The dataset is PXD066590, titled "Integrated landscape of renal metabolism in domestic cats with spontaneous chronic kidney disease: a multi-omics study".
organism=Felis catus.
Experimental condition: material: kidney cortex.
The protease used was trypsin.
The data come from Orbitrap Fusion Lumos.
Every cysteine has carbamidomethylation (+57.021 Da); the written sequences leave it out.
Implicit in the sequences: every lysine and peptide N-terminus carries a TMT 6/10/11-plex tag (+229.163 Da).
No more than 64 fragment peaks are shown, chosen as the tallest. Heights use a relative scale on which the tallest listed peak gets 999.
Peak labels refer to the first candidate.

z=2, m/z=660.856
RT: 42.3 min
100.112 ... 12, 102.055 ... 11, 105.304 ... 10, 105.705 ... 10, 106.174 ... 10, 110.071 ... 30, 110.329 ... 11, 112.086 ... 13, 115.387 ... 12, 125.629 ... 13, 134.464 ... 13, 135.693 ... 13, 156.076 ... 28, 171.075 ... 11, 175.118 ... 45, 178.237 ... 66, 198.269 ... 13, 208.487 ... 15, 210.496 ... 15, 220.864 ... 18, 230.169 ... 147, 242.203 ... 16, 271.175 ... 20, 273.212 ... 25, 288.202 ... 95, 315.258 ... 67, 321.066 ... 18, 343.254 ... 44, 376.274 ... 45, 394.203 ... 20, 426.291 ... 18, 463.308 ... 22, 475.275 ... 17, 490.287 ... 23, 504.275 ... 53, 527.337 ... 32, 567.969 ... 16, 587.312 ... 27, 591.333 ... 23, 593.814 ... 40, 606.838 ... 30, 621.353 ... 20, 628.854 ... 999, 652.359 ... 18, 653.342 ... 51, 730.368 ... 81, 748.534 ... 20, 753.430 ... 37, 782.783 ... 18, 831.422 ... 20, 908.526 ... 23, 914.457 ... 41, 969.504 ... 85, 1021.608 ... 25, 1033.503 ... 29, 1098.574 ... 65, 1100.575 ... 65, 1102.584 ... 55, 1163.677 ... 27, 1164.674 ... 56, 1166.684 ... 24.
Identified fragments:
Imm-E: 102.055
Imm-R-NH3: 112.086
y1+: 175.118
tag ion: 230.169
y2-NH3+: 271.175
y2+: 288.202
a1+: 315.258
b1+: 343.254
b2-CH4SO+: 426.291
b2+: 490.287
y4+: 504.275
b3-CH4SO+: 527.337
b3+: 591.333
prec-CH4SO++: 628.854
y6+: 730.368
b5-CH4SO+: 753.430
y7+: 831.422
y8-CH4SO+: 914.457
b7-CH4SO+: 969.504
b7+: 1033.503
Proposed sequence: LM[+15.9949]TPESEIR
Certainty: confident
Modified residues: oxidation on M2 | Calculated mass: 1319.6958 Da | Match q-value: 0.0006 | Protein match: Ethylmalonyl-CoA decarboxylase (ECHDC1, A0ABI7XGP5) | Organism: Felis catus | Observed mass: 1319.697 Da | Residues whose order the peaks leave open: P4-E5, S6-E7